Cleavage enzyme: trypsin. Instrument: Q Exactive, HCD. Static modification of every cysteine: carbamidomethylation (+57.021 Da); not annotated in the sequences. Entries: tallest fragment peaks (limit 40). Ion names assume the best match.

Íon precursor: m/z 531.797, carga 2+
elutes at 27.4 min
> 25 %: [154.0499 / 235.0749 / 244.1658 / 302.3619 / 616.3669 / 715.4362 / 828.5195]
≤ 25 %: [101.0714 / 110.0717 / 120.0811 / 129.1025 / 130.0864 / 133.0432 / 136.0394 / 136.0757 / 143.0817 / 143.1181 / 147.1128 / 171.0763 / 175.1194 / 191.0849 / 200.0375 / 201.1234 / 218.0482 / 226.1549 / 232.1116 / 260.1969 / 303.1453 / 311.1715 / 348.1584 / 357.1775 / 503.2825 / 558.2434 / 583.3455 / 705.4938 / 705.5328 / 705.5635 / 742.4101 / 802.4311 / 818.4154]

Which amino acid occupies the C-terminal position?
Residue: lysine (K).

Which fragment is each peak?
129.1025 y1-H2O | 130.0864 y1-NH3 | 147.1128 y1 | 171.0763 b2-CH4SO | 235.0749 b2 | 260.1969 y2 | 348.1584 b3 | 357.1775 int. LGGE | 503.2825 y5 | 616.3669 y6 | 715.4362 y7 | 828.5195 y8

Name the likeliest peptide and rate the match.
SM[Oxidation]IVLGGELK 99%

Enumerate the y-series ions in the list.
y1, y2, y5, y6, y7 and y8.

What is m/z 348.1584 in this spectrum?
The peak at m/z 348.1584 comes from b3, that is, the first 3 residues (SMI), charge 1+.

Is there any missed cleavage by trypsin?
No, none.